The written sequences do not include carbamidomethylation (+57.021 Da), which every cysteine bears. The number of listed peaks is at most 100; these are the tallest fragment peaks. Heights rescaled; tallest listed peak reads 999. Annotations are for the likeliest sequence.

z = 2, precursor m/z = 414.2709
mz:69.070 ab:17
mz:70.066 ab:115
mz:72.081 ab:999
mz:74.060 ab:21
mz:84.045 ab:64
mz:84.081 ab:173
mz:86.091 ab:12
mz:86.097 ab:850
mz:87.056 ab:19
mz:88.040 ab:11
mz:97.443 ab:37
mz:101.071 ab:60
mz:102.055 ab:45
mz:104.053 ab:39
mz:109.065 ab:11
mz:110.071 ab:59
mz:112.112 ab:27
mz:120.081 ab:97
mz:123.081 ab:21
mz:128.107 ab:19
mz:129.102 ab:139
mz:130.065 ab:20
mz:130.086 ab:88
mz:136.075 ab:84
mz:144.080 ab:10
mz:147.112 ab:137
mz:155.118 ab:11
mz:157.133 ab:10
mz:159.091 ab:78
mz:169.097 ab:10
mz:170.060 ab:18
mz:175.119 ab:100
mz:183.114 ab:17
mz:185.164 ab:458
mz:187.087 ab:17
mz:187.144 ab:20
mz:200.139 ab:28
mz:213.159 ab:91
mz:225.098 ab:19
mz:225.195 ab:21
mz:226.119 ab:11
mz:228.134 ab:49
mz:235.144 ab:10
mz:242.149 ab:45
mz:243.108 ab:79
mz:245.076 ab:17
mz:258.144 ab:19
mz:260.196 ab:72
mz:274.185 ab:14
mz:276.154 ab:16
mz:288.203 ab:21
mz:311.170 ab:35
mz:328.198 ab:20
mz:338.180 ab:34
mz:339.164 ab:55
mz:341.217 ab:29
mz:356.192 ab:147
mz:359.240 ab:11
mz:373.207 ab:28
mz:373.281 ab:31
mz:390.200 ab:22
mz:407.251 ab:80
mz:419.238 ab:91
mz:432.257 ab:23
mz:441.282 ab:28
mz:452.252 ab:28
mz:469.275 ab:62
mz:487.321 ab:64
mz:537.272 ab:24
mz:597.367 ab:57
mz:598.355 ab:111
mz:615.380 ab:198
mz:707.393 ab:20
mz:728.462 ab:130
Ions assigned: 147.112 y1 +K; 260.196 y2 +I; 373.281 y3 +I; 487.321 y4 +N; 615.380 y5 +Q; 728.462 y6 +L; 213.159 b2 +VL; 341.217 b3 +Q; 129.102 y1-H2O; 130.086 y1-NH3; 598.355 y5-NH3; 185.164 a2; 200.139 internal NI-CO; 228.134 internal NI; 242.149 internal LQ; 243.108 internal QN; 356.192 internal LQN; 469.275 internal LQNI; 72.081 V immonium; 84.045 Q-NH3 immonium; 84.081 K-NH3 immonium; 86.097 L/I immonium; 87.056 N immonium; 101.071 Q immonium
Best match: VLQNIIK
Confidence: 0.98
Modifications: none
Molecular formula: C38H70N10O10
Theoretical neutral mass: 826.5276 Da
Mass error: -0.5 ppm
Intensity explained: 72%
Bonds covered: 6 of 6
Precursor neutral mass: 826.527 Da
Order not fixed by the main ion series: none

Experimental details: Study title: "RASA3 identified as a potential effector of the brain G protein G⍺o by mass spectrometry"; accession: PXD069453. Taxon: Mus musculus. Conditions of this sample: material: whole brain lysate immunoprecipitate; treatment: anti-Gαo IP, GDP; dose: 100 µM nucleotide; extract: gel plug in-gel tryptic digest. The enzyme used for digestion was trypsin. Which instrument and fragmentation? Q Exactive Plus and HCD.